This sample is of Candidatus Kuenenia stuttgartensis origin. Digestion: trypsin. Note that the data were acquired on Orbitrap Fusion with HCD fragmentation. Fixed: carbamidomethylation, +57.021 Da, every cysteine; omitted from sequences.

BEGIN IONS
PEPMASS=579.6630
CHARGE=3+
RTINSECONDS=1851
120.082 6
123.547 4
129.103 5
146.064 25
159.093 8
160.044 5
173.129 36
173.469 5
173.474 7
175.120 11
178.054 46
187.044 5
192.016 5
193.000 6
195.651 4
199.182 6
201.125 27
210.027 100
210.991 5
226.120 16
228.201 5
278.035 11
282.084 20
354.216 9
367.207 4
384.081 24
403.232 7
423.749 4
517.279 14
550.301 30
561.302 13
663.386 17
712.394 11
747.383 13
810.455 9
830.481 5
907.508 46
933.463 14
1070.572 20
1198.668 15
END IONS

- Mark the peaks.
  y1 +R: 175.120
y3 +ID: 403.232
y4 +F: 550.301
y5 +I: 663.386
y6 +F: 810.455
y7 +P: 907.508
y8 +Y: 1070.572
y9 +K: 1198.668
y11++ +PQ: 712.394
b2 +SL: 201.125
b7: 830.481
a2: 173.129
int PQK: 354.216
int PQKY: 517.279
imm F: 120.082

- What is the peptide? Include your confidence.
  SLLPQKYPFIFIDR (0.99)

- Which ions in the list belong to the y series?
  y1, y3, y4, y5, y6, y7, y8, y9 and y11.

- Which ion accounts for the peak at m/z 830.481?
  m/z 830.481 is due to b7, that is, the first 7 residues (SLLPQKY), charge 1+.

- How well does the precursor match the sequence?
  Expected m/z 579.6627; deviation +0.6 ppm.